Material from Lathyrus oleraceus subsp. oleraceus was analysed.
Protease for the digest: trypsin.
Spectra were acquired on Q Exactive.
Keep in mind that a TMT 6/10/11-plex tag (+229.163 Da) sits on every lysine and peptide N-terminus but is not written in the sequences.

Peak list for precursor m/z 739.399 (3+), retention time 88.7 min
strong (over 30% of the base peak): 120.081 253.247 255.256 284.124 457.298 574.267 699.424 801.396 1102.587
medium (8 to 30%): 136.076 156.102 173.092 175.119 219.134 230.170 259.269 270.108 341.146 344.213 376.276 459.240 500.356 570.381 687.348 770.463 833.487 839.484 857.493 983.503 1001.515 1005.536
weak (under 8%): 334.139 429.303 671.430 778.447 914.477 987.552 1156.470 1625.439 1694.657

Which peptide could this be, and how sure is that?
DNDINLSLPGDAFDLIVR - 0.99

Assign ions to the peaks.
y1 (175.119); y4 (500.356); y7 (833.487); y9 (1005.536); y10 (1102.587); b2 (459.240); b3 (574.267); b4 (687.348); b5 (801.396); b6 (914.477); b7 (1001.515); b7-H2O (983.503); int(PGD) (270.108); int(DAF) (334.139); int(PGDA) (341.146); immonium F (120.081); whole tag (230.170)